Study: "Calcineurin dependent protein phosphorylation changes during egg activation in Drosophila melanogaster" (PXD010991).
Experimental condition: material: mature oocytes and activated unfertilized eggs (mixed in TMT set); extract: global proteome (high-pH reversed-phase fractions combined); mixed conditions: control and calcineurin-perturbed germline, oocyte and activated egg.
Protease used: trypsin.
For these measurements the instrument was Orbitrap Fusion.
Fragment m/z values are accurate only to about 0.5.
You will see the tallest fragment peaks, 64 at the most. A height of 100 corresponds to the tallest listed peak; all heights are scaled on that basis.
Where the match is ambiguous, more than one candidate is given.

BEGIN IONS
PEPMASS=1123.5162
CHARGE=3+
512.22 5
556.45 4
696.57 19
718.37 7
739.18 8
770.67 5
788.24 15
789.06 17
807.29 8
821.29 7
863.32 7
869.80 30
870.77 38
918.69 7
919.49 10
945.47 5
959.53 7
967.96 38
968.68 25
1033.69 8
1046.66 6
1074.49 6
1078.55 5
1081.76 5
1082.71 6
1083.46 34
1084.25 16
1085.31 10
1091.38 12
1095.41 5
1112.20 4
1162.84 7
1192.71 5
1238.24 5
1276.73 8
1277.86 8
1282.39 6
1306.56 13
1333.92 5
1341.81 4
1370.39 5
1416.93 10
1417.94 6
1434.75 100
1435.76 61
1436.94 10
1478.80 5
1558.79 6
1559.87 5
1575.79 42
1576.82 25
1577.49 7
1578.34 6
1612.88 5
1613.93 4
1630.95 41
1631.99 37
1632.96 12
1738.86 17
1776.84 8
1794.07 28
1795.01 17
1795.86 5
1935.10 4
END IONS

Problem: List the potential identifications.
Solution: [+229.1629]-NVITNFDENGTPVYPTANNSQS[+79.9663]PSSYSR, 95%

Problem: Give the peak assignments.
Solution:
696.57	y6
863.32	y7
1078.55	y9
1192.71	y10
1306.56	y11
1478.80	y13
1575.79	y14
788.24	y14²⁺
1738.86	y15
869.80	y15²⁺
919.49	y16²⁺
1935.10	y17
967.96	y17²⁺
556.45	b3
918.69	b6
1033.69	b7
1162.84	b8
1276.73	b9
1333.92	b10
1434.75	b11
1630.95	b13
1794.07	b14
1558.79	y14-NH3
821.29	y15-H3PO4²⁺
870.77	y16-H3PO4²⁺
1416.93	b11-H2O
1612.88	b13-H2O
1277.86	b9+i
1417.94	b11-H2O+i
1435.76	b11+i
1559.87	y14-NH3+i
1576.82	y14+i
1631.99	b13+i
1795.01	b14+i

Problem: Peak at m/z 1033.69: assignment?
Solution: m/z 1033.69 is assigned as b7, that is, the first 7 residues (NVITNFD), charge 1+.

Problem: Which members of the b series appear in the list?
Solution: b3, b6, b7, b8, b9, b10, b11, b13 and b14.